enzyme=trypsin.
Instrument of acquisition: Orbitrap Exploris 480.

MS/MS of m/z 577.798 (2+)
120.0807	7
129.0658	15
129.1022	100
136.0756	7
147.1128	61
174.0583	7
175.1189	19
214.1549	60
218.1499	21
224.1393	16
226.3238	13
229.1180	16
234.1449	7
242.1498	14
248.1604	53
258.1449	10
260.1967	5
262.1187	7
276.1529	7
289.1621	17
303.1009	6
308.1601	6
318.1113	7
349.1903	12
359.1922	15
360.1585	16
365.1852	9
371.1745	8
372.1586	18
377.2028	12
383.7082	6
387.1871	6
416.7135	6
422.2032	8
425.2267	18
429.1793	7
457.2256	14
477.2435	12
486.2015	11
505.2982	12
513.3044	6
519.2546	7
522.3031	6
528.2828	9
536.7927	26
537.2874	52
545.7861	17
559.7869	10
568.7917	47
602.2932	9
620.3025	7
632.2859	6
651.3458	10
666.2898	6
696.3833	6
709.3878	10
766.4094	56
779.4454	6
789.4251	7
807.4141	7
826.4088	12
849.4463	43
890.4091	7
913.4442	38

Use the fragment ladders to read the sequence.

With a charge of 2+, the precursor at m/z 577.798 amounts to 1153.581 Da as a neutral molecule.

Start at 19.018 (water plus a proton) and follow the y series from the C-terminus:
y1 147.1128: +128.0950 = K
y2 248.1604: +101.0476 = T
y3 377.2028: +129.0424 = E
y4 505.2982: +128.0954 = K
y6 709.3878: +204.0896 = a mass that would fit F + G
y7 766.4094: +57.0216 = G
y8 913.4442: +147.0348 = M(+15.99)
Step from the final y ion to the whole peptide (MH+): 241.14 = a mass that would fit L/I + Q

Reading, N- to C-terminus: [241.14 Da]M(+15.99)G[204.0896 Da]KETK (unresolved stretches are given as masses).

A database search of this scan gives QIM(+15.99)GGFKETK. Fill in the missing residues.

QI accounts for the 241.14 gap (calc. 241.143).
GF accounts for the 204.0896 gap (calc. 204.090).
The peptide's calculated mass is 1153.580 Da.

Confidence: very high, 99%
Peak assignments: [(120.0807, "imm(F)"), (129.1022, "y1-H2O"), (147.1128, "y1"), (214.1549, "a2"), (224.1393, "b2-H2O"), (242.1498, "b2"), (248.1604, "y2"), (258.1449, "internal-KE"), (262.1187, "internal-GGF"), (359.1922, "y3-H2O"), (371.1745, "b3-H2O"), (372.1586, "b3-NH3"), (377.2028, "y3"), (383.7082, "y7++"), (425.2267, "y8-CH4SO++"), (429.1793, "b4-NH3"), (457.2256, "y8++"), (486.2015, "b5-NH3"), (505.2982, "y4"), (568.7917, "parent-H2O++"), (632.2859, "b6-H2O"), (709.3878, "y6"), (766.4094, "y7"), (849.4463, "y8-CH4SO"), (890.4091, "b8-NH3"), (913.4442, "y8")]